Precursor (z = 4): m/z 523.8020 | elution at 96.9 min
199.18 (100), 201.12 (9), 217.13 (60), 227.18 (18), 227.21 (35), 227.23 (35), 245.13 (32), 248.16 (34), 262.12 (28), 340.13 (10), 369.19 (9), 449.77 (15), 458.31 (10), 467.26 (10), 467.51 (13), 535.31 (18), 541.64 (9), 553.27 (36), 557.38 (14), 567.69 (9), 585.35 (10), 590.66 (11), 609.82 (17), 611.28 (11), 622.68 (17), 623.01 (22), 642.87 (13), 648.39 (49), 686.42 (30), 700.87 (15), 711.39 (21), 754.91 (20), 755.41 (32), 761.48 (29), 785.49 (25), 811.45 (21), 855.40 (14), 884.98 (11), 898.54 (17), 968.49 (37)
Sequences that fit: {"LLPFLSHDSALHILSTVTK": "secure"}
Mods: none | Molecular formula: C97H158N24O27 | Precursor mass error: +2.9 ppm | Share of listed intensity explained: 63% | Backbone bonds with an ion: 12 of 18 | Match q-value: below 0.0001 | Protein: PAT1 homolog 2 (patl2, E7FAC4) | Organism: Danio rerio | Residues the ladder does not order: S9-L11, S15-V17, T18-K19
Labelled peaks:
199.18,a2
201.12,int. LS
217.13,int. PF-28
227.18,b2
245.13,int. PF
248.16,y2
340.13,int. SHD
449.77,y8^2+
467.26,y17^4+
467.51,y17^4+ M+1
535.31,y5
585.35,y11^2+
622.68,y17^3+
623.01,y17^3+ M+1
642.87,y12^2+
648.39,y6
711.39,y13^2+
754.91,y14^2+
755.41,y14^2+ M+1
761.48,y7
811.45,y15^2+
884.98,y16^2+
898.54,y8

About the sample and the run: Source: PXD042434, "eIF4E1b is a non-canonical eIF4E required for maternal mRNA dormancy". Sample source (organism): Danio rerio. Anti-GFP agarose immunoprecipitation from oocyte or embryo lysates, on-bead tryptic digestion; nanoLC (PepMap C18, 120 min gradient) on Orbitrap Exploris 480 or Orbitrap Eclipse with FAIMS, data-dependent acquisition. Enzymatic digestion was performed using trypsin. Fragmentation method: HCD.